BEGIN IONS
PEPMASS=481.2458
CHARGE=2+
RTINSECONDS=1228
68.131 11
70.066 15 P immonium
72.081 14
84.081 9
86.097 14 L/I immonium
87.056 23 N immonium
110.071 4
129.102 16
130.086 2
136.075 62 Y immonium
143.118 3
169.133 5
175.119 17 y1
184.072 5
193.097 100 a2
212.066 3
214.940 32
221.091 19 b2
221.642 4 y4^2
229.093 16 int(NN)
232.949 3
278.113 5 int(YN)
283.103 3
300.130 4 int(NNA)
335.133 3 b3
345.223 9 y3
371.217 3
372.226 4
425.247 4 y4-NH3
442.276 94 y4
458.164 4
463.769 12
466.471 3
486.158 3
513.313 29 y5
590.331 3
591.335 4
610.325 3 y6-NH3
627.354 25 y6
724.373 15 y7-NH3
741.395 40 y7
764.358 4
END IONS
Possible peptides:
- GYNNAPGLR: confident
Modifications: none; Molecular formula: C41H64N14O13; Intensity explained: 77%; Backbone bonds with an ion: 6 of 8; Species: Saccharomyces cerevisiae; Neutral mass: 960.477 Da

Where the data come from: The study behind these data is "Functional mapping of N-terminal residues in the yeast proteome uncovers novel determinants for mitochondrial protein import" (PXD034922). The specimen is from Saccharomyces cerevisiae. Recorded for this sample: strain: BY4741; material: cells; genotype: ARD1-protein A tagged; treatment: bait Ard1p (NatA); extract: IgG affinity purification of translating ribosomes (sel-TRAP). Proteolytic enzyme: trypsin. How were the spectra acquired? On Q Exactive, using HCD.